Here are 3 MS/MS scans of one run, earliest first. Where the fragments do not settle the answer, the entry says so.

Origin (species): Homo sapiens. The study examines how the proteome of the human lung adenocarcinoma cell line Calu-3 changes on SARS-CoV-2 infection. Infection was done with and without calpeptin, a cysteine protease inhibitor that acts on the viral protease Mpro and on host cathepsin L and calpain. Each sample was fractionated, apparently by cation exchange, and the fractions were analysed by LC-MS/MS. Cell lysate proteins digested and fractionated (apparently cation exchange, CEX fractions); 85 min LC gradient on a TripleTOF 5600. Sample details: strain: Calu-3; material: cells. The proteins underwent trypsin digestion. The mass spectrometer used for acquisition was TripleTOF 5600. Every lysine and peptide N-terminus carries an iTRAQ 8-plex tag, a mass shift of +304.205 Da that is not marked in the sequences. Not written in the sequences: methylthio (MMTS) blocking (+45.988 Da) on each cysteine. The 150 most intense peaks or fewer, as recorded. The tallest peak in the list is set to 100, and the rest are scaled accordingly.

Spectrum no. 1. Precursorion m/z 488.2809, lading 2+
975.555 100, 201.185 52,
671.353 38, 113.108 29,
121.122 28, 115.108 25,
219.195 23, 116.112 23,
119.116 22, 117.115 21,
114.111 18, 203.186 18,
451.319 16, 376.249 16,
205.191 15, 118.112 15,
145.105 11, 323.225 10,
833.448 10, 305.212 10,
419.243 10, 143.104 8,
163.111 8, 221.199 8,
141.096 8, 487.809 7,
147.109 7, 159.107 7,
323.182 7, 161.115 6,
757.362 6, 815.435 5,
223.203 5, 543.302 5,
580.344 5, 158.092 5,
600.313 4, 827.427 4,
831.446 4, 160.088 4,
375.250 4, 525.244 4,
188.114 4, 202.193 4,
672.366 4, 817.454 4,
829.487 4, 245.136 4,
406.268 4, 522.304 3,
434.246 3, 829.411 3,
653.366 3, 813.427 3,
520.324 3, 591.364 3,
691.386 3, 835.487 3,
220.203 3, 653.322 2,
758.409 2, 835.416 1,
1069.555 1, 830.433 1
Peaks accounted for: none
Best hit: unassigned

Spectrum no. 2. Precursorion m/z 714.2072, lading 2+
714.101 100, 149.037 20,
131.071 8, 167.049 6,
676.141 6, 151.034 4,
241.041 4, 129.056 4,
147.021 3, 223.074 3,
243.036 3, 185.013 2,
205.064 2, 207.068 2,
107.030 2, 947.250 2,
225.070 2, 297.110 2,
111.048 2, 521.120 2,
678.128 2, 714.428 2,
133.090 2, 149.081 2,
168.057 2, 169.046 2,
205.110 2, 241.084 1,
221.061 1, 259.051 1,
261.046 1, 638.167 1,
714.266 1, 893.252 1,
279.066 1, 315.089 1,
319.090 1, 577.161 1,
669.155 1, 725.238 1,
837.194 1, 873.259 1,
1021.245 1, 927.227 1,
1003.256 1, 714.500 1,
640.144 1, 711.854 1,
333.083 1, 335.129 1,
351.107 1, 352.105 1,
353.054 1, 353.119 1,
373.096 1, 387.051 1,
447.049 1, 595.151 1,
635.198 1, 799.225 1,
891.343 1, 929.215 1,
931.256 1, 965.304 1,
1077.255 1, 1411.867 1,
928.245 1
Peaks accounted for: none
Best hit: no confident match

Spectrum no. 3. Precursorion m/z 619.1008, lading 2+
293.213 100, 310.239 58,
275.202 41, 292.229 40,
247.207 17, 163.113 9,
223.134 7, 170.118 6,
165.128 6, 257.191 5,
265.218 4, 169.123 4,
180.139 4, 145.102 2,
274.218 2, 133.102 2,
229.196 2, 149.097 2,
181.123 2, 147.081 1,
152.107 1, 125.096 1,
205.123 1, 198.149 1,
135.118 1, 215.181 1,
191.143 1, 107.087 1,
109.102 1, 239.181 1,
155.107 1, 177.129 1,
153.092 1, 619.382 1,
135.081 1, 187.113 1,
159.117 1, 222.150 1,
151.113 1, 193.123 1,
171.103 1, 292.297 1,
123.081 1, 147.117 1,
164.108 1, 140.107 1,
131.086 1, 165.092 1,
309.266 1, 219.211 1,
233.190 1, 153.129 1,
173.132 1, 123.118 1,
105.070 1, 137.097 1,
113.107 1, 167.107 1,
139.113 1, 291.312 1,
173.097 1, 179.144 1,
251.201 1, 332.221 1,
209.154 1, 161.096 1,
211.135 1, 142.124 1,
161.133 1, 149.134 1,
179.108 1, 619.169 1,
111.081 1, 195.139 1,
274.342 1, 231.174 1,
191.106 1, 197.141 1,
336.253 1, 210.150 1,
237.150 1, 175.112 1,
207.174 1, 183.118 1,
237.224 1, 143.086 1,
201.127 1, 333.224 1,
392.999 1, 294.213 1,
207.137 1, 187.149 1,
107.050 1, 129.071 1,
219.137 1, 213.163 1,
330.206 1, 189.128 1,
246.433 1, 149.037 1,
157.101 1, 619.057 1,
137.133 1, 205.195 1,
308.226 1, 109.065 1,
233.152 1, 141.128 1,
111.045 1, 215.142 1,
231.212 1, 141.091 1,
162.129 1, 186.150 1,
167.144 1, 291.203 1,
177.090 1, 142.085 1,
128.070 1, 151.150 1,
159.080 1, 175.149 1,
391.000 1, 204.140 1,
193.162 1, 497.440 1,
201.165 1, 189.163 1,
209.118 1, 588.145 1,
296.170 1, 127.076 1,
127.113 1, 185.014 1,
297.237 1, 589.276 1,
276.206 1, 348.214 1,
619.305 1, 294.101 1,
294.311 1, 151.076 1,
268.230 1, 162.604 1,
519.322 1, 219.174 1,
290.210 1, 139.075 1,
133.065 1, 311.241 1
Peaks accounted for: none
Best hit: not identified